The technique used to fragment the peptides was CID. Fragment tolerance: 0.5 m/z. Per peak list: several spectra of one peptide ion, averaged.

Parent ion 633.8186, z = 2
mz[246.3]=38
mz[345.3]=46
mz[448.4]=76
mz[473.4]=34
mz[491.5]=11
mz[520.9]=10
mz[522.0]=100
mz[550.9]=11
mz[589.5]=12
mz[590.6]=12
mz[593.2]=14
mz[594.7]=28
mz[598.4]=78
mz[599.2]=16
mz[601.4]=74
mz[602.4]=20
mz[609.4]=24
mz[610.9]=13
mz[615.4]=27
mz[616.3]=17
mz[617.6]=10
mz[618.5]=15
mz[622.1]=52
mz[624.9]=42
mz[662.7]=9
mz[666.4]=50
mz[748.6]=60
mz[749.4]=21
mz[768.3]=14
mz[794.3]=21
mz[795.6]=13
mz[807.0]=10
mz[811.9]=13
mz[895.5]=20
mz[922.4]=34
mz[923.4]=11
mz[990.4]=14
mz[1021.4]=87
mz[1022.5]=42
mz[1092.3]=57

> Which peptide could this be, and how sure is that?
E[Glu->pyro-Glu]LFFM[Oxidation]QQVAR [99%]

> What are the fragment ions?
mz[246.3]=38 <y2>
mz[345.3]=46 <y3>
mz[448.4]=76 <y7 2+>
mz[473.4]=34 <y4>
mz[491.5]=11 <none>
mz[520.9]=10 <none>
mz[522.0]=100 <y8 2+>
mz[550.9]=11 <none>
mz[589.5]=12 <none>
mz[590.6]=12 <none>
mz[593.2]=14 <none>
mz[594.7]=28 <none>
mz[598.4]=78 <none>
mz[599.2]=16 <none>
mz[601.4]=74 <y5>
mz[602.4]=20 <y5 M+1>
mz[609.4]=24 <none>
mz[610.9]=13 <none>
mz[615.4]=27 <none>
mz[616.3]=17 <none>
mz[617.6]=10 <none>
mz[618.5]=15 <none>
mz[622.1]=52 <none>
mz[624.9]=42 <p-H2O 2+>
mz[662.7]=9 <none>
mz[666.4]=50 <b5>
mz[748.6]=60 <y6>
mz[749.4]=21 <y6 M+1>
mz[768.3]=14 <none>
mz[794.3]=21 <b6>
mz[795.6]=13 <none>
mz[807.0]=10 <none>
mz[811.9]=13 <none>
mz[895.5]=20 <y7>
mz[922.4]=34 <b7>
mz[923.4]=11 <b7 M+1>
mz[990.4]=14 <none>
mz[1021.4]=87 <b8>
mz[1022.5]=42 <b8 M+1>
mz[1092.3]=57 <none>

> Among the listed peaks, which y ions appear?
y2, y3, y4, y5, y6, y7 and y8.

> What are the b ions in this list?
b5, b6, b7 and b8.